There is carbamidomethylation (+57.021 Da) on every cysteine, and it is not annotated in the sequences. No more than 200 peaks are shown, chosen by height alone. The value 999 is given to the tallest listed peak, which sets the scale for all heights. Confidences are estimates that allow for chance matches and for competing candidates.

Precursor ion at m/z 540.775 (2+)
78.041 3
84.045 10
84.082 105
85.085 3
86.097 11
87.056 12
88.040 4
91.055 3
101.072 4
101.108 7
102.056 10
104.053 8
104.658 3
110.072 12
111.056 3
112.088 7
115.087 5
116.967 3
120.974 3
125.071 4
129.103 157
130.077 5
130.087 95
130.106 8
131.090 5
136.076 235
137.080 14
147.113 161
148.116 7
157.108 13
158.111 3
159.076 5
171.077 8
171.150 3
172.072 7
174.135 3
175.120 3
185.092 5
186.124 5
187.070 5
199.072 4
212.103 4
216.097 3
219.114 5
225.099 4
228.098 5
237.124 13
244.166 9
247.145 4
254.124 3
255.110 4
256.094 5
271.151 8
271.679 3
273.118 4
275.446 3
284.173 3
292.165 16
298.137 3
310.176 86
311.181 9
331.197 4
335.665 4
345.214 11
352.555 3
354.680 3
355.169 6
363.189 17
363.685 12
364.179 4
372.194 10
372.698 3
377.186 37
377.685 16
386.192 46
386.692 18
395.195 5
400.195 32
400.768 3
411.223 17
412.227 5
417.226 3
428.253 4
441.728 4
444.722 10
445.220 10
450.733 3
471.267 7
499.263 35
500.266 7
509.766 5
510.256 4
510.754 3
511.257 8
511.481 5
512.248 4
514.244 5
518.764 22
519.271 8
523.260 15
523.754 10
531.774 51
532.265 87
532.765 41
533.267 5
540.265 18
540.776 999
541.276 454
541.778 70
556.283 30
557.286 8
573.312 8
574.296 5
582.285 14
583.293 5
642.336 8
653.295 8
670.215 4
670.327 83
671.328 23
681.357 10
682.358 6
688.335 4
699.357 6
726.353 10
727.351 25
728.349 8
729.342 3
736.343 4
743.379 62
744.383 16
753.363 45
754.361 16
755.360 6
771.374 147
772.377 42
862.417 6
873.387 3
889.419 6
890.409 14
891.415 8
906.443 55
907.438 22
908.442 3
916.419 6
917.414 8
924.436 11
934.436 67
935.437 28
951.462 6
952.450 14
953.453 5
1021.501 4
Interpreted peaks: 147.113 -> y1, 310.176 -> y2, 411.223 -> y3, 582.285 -> y5, 681.357 -> y6, 924.436 -> y8, 271.151 -> b2, 400.195 -> b3, 499.263 -> b4, 556.283 -> b5, 670.327 -> b6, 335.665 -> b6 2+, 771.374 -> b7, 386.192 -> b7 2+, 934.436 -> b8, 129.103 -> y1-H2O, 130.087 -> y1-NH3, 292.165 -> y2-H2O, 254.124 -> b2-NH3, 653.295 -> b6-NH3, 753.363 -> b7-H2O, 377.186 -> b7-H2O 2+, 916.419 -> b8-H2O, 917.414 -> b8-NH3, 372.194 -> a3, 471.267 -> a4, 642.336 -> a6, 743.379 -> a7, 906.443 -> a8, 531.774 -> prec-H2O 2+, 532.265 -> prec-NH3 2+, 540.776 -> prec 2+, 172.072 -> int GN, 216.097 -> int NT, 255.110 -> int GNT-H2O, 273.118 -> int GNT, 84.045 -> imm(E-H2O), 84.082 -> imm(K-NH3), 87.056 -> imm(N), 101.108 -> imm(K), 102.056 -> imm(E), 112.088 -> imm(R-NH3), 136.076 -> imm(Y), 85.085 -> imm(K-NH3) isotope, 130.106 -> y1-H2O isotope, 131.090 -> y1-NH3 isotope, 137.080 -> imm(Y) isotope, 148.116 -> y1 isotope, 311.181 -> y2 isotope, 377.685 -> b7-H2O 2+ isotope, 386.692 -> b7 2+ isotope, 412.227 -> y3 isotope, 500.266 -> b4 isotope, 532.765 -> prec-NH3 2+ isotope, 533.267 -> prec-NH3 2+ 2nd isotope, 541.276 -> prec 2+ isotope, 541.778 -> prec 2+ 2nd isotope, 557.286 -> b5 isotope, 583.293 -> y5 isotope, 671.328 -> b6 isotope, 682.358 -> y6 isotope, 744.383 -> a7 isotope, 754.361 -> b7-H2O isotope, 755.360 -> b7-H2O 2nd isotope, 772.377 -> b7 isotope, 935.437 -> b8 isotope
Rank 1: RNEVGNTYK, 0.99
Chemical formula: C45H73N15O16; Calculated mass: 1079.5360 Da; Explained intensity: 86%; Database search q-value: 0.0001; Organism: Saccharomyces cerevisiae; Observed mass: 1079.535 Da; Order not fixed by the main ion series: none

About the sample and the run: Organism of origin: Saccharomyces cerevisiae. Sample conditions: treatment: anti-FLAG pull-down (bait Xrn1-FLAG); extract: SDS-PAGE in-gel tryptic digest. Digestion enzyme: trypsin. The instrument was Q Exactive, and the fragmentation method was HCD.